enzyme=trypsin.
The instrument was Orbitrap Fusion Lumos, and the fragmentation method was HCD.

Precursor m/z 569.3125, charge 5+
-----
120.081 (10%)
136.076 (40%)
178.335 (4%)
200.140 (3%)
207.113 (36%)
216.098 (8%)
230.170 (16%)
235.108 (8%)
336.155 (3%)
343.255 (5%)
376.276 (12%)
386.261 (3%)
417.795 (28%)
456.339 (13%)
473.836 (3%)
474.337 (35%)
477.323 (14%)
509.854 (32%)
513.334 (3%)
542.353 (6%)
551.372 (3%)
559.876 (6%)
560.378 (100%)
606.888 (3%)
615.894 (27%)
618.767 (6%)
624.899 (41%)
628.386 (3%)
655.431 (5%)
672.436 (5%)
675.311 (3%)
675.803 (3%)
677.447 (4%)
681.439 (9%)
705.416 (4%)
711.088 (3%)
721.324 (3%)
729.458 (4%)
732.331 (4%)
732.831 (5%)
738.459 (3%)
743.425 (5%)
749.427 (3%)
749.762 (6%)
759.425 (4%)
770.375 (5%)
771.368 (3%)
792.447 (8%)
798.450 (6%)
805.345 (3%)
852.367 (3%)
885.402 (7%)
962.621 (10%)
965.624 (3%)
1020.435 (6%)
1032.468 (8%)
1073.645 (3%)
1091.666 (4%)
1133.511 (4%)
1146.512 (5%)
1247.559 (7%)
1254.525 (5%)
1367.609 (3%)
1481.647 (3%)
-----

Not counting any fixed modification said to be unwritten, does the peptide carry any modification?
Yes - a TMT 6/10/11-plex tag on K19 and a TMT 6/10/11-plex tag on K21.

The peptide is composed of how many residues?
Its length is 21 residues.

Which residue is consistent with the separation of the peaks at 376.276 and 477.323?
The gap comes to 101.047. The residue that fits is threonine (T), residue mass 101.048.

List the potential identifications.
AYTNFDAERDALNIETAIK[+229.1629]TK[+229.1629]
P(correct): 0.99

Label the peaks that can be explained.
376.28 y1
477.32 y2
417.80 y3(2+)
474.34 y4(2+)
509.85 y5(2+)
560.38 y6(2+)
624.90 y7(2+)
681.44 y8(2+)
738.46 y9(2+)
711.09 y15(3+)
749.43 y16(3+)
798.45 y17(3+)
235.11 b2
336.16 b3
1254.53 b11
1367.61 b12
1481.65 b13
551.37 y6-18(2+)
615.89 y7-18(2+)
672.44 y8-18(2+)
729.46 y9-18(2+)
618.77 b11-18(2+)
675.31 b12-18(2+)
675.80 b12-17(2+)
732.33 b13-18(2+)
732.83 b13-17(2+)
207.11 a2
216.10 int TN
120.08 Imm-F
136.08 Imm-Y
230.17 cleaved tag
749.76 y16(3+) isotope

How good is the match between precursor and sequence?
The calculated value is m/z 569.3128, and the resulting error is -0.6 ppm.

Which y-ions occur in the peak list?
y1, y2, y3, y4, y5, y6, y7, y8, y9, y15, y16 and y17.

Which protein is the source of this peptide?
Annexin A2 (ANXA2, P07355), residues 29 to 49 (other genes whose proteins hold it: 1).